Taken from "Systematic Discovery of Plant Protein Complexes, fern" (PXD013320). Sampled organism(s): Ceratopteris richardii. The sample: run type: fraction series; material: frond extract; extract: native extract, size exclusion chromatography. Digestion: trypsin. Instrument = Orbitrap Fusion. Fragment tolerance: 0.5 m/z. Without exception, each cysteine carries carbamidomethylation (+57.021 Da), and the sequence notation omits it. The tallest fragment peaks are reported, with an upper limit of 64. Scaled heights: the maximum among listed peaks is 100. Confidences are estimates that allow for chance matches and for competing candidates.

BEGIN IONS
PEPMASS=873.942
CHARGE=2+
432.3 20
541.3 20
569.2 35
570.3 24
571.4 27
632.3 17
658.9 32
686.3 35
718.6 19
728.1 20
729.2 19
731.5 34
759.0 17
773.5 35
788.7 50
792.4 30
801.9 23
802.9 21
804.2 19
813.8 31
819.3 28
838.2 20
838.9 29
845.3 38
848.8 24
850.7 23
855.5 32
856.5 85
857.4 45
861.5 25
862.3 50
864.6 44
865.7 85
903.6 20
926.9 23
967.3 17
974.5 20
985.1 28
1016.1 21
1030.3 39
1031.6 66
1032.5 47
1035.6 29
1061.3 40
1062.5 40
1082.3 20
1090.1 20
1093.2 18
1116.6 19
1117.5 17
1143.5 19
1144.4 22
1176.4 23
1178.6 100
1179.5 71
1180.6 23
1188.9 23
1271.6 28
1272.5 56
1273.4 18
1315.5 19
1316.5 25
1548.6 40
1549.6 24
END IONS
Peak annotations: 686.3 y6; 773.5 y7 +S; 1031.6 y9 +EE; 1178.6 y10 +F; 1315.5 y11 +H; 788.7 y13 2+ +NF; 432.3 b4; 569.2 b5 +H; 845.3 b7 +FE; 974.5 b8 +E; 1061.3 b9 +S; 1271.6 b11 +PL; 541.3 a5; 864.6 parent-H2O 2+; 865.7 parent-NH3 2+; 1032.5 y9 isotope; 1179.5 y10 isotope
Suggested sequence: GINFHFEESPLSIEK, probability 0.99
Mods: none; Elemental formula: C80H119N19O25; Monoisotopic mass: 1745.8625 Da; Explained intensity: 37%; Bonds covered: 8 of 14; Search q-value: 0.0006; Species: Ceratopteris richardii